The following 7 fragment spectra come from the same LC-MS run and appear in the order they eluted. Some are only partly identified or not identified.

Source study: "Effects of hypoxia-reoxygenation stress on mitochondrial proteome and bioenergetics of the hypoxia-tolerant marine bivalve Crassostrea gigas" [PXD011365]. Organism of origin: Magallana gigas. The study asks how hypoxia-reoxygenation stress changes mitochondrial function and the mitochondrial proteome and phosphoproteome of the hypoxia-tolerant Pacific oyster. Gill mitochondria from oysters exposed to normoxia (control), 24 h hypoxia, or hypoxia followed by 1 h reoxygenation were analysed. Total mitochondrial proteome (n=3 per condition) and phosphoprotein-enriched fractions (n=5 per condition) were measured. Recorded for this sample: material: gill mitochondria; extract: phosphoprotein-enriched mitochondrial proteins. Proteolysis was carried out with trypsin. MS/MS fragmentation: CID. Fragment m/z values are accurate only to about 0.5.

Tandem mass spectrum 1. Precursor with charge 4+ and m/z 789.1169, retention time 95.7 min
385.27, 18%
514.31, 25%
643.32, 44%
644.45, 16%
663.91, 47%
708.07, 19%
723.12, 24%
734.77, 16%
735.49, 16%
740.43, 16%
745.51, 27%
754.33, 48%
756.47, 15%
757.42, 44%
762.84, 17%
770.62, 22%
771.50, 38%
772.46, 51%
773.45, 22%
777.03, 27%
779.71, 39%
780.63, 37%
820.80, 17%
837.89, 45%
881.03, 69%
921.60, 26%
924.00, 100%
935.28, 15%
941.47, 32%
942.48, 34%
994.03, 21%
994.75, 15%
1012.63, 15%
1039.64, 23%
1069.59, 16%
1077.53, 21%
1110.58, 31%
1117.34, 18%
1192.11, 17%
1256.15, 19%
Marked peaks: no assignments
Matches: no reliable match

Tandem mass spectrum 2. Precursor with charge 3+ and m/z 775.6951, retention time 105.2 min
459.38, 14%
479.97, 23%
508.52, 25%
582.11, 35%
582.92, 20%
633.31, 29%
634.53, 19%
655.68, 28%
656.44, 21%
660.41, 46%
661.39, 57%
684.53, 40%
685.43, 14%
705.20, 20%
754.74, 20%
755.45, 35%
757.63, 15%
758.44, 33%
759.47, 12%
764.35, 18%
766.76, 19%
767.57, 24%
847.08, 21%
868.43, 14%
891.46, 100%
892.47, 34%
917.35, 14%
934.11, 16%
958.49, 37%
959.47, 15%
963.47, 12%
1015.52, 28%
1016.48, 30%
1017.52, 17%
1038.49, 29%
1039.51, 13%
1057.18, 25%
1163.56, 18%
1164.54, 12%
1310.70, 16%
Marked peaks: 633.31 (y6) | 958.49 (y9 +PDI) | 479.97 (y9++) | 1015.52 (y10 +G) | 508.52 (y10++) | 705.20 (y13++ +VM[+15.9949]F) | 917.35 (b8) | 1016.48 (b9 +V) | 1163.56 (b10 +M[+15.9949]) | 1310.70 (b11 +F) | 684.53 (b12++ +G) | 847.08 (b15++ +PDI) | 934.11 (b16++ +C[+71.0371]) | 459.38 (y5 or b8++) | 582.11 (y11++ or b10++) | 655.68 (y12++ or b11++) | 959.47 (y9 M+1) | 1017.52 (b9 M+1) | 1164.54 (b10 M+1)
Matches:
1. LHGDSPYFVM[+15.9949]FGPDIC[+71.0371]GPGTK | 0.40

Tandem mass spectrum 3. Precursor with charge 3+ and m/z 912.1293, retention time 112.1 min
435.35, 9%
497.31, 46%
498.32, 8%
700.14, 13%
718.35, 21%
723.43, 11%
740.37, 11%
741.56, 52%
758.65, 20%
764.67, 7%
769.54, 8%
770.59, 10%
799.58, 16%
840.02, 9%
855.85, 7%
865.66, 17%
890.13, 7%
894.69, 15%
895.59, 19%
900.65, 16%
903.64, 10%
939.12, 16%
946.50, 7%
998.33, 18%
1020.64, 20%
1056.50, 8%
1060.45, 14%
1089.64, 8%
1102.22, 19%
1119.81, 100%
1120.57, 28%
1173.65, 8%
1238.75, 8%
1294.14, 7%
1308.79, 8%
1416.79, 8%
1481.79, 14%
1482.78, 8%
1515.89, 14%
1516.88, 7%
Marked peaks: 497.31 (y5) | 740.37 (y7 +NE) | 1056.50 (y10 +GQM) | 1416.79 (b13) | 1515.89 (b14 +V) | 758.65 (b14++) | 840.02 (b15++ +Y) | 998.33 (b18++ +GQM) | 1119.81 (b20++ +NE) | 723.43 (y7-NH3) | 1102.22 (y20-H2O++) | 700.14 (b13-H2O++) | 1089.64 (a10) | 498.32 (y5 M+1) | 1516.88 (b14 M+1)
Matches:
1. VISLTD[+57.0215]DTSKVSLVYGQMNEPPGAR | 0.15
2. VISLTDD[+57.0215]TSKVSLVYGQMNEPPGAR | 0.15
3. VISLTDDTSK[+57.0215]VSLVYGQMNEPPGAR | 0.10
The peaks do not settle the modification site.

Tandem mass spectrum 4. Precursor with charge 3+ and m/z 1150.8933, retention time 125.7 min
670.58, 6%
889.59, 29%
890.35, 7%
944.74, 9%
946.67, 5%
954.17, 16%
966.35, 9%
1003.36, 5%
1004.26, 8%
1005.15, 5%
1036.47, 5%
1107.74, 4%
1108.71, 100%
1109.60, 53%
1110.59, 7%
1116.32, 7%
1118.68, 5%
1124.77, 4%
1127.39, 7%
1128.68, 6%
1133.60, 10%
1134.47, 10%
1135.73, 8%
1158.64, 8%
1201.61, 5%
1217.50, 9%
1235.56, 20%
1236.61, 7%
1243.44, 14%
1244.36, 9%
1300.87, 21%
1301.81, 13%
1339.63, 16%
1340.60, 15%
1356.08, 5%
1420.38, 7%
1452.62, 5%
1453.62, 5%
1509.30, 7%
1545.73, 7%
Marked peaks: 1127.39 (y10) | 1339.63 (y12 +PD) | 670.58 (y12++) | 1452.62 (y13 +L) | 889.59 (y16++ +PEV) | 954.17 (y17++ +E) | 1003.36 (y18++ +V) | 1108.71 (y20++ +PI) | 1243.44 (y23++ +GLV) | 1300.87 (y24++ +N[+0.9840]) | 966.35 (b8) | 1235.56 (b11 +GLV) | 1217.50 (b11-H2O) | 1236.61 (b11 M+1) | 1340.60 (y12 M+1) | 1453.62 (y13 M+1)
Matches:
1. YASIC[+57.0215]QQN[+0.9840]GLVPIVEPEVLPDGEHDLETAQK | 0.75

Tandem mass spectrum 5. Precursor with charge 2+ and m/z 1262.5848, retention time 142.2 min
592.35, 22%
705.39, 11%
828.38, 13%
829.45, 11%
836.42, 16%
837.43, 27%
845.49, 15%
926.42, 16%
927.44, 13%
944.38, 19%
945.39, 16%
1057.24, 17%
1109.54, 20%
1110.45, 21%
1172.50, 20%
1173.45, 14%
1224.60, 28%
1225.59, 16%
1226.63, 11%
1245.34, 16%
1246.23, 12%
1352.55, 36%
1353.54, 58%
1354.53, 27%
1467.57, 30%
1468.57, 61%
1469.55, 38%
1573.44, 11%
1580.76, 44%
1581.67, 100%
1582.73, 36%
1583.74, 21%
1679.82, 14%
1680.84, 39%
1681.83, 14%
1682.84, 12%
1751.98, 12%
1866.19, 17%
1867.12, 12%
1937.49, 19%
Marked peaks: 592.35 (y6) | 705.39 (y7 +L) | 836.42 (y8 +M) | 1109.54 (y10 +C[+71.0371]V) | 1224.60 (y11 +D) | 1352.55 (y13 +GA) | 1467.57 (y14 +D) | 1580.76 (y15 +L) | 1679.82 (y16 +V) | 845.49 (b9) | 944.38 (b10 +V) | 1172.50 (b12 +LD) | 828.38 (b9-NH3) | 926.42 (b10-H2O) | 1173.45 (b12 M+1) | 1225.59 (y11 M+1)
Matches:
1. AESSDVANAVLDGADC[+71.0371]VMLSGETAK | 0.40

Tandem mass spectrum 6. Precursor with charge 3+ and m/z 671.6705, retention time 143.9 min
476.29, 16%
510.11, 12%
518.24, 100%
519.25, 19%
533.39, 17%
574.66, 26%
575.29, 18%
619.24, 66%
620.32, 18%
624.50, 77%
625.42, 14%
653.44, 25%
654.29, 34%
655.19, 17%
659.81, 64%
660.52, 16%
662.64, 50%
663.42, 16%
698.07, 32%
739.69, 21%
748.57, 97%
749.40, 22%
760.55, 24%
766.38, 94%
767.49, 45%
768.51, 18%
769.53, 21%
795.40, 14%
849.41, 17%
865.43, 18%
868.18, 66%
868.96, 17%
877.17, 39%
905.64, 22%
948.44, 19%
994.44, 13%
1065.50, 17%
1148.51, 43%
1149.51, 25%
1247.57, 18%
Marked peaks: 518.24 (y5) | 619.24 (y6 +T) | 766.38 (y7 +F) | 865.43 (y8 +V) | 994.44 (y9 +E) | 1065.50 (y10 +A) | 533.39 (y10++) | 769.53 (y14++) | 877.17 (y16++ +SQ) | 476.29 (b4) | 849.41 (b7 +PFQ[+0.9840]) | 948.44 (b8 +V) | 510.11 (b9++ +A) | 1148.51 (b10 +E) | 574.66 (b10++) | 1247.57 (b11 +V) | 624.50 (b11++) | 698.07 (b12++ +F) | 748.57 (b13++ +T) | 905.64 (b16++ +GQE) | 760.55 (y14-H2O++) | 519.25 (y5 M+1) | 620.32 (y6 M+1) | 767.49 (y7 M+1) | 1149.51 (b10 M+1)
Matches:
1. FLSQPFQ[+0.9840]VAEVFTGQEGK | 0.95
Mods: deamidation on Q7; Formula: C93H137N21O29; Bonds covered: 10 of 17

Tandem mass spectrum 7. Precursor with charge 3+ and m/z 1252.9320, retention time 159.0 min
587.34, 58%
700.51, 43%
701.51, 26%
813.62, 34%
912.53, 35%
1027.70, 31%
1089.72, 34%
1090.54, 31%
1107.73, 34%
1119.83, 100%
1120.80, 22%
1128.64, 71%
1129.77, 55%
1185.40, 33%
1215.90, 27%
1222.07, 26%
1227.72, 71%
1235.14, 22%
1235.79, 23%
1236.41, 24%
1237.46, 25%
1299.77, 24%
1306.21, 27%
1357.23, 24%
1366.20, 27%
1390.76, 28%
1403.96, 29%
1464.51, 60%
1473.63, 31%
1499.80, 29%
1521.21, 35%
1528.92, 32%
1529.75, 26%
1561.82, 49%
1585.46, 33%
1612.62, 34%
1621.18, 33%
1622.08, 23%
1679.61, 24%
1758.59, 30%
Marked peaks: 587.34 (y5) | 700.51 (y6 +I) | 813.62 (y7 +I) | 912.53 (y8 +V) | 1027.70 (y9 +D) | 1128.64 (y10 +T) | 1227.72 (y11 +V) | 1528.92 (b26++) | 1585.46 (b27++ +I) | 1621.18 (b28++ +A) | 1403.96 (y25-H2O++) | 1089.72 (b18-H2O++) | 1129.77 (y10 M+1)
Matches:
1. EIYC[+57.0215]HQTC[+57.0215]ATDTNNIQFVFDAVTDVIIANNLR isolated at M+1 | 0.65